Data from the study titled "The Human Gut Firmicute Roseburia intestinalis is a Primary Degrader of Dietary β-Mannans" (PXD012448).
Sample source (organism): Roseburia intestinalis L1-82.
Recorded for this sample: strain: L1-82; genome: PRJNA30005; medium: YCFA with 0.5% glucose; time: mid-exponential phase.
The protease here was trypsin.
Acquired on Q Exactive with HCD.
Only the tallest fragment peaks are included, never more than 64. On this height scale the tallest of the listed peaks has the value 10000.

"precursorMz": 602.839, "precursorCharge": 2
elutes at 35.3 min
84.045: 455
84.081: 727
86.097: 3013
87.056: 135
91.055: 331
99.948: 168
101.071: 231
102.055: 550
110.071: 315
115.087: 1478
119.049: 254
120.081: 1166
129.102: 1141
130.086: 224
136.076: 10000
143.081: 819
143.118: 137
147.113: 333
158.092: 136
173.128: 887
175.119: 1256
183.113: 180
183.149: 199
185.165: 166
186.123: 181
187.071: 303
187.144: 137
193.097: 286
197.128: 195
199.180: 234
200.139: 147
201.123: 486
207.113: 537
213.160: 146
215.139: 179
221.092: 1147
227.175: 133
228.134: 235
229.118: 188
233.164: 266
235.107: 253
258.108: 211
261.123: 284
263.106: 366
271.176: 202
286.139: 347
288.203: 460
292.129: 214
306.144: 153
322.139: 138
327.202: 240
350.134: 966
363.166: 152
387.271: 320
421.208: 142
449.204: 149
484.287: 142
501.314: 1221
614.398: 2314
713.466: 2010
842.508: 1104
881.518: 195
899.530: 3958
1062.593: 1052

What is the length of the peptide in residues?
It contains 11 residues.

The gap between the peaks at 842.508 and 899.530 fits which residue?
Gap of 57.022 observed, consistent with residue mass 57.021 for glycine (G).

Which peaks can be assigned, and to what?
175.119: y1 +R, 288.203: y2 +I, 387.271: y3 +V, 501.314: y4 +N, 614.398: y5 +L, 713.466: y6 +V, 842.508: y7 +E, 899.530: y8 +G, 1062.593: y9 +Y, 143.081: b2 +AA, 306.144: b3 +Y, 363.166: b4 +G, 158.092: y1-NH3, 271.176: y2-NH3, 484.287: y4-NH3, 881.518: y8-H2O, 115.087: a2, 185.165: internal VL-CO, 187.071: internal GE, 193.097: internal YG-CO, 200.139: internal LN-CO, 201.123: internal EV-CO, 207.113: internal AY-CO, 213.160: internal VL, 221.092: internal YG, 228.134: internal LN, 229.118: internal EV, 235.107: internal AY, 286.139: internal GEV, 292.129: internal AYG, 327.202: internal VLN, 350.134: internal YGE, 449.204: internal YGEV, 84.045: imm. E-H2O, 86.097: imm. L/I, 87.056: imm. N, 102.055: imm. E, 136.076: imm. Y

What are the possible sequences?
AAYGEVLNVIR (0.99)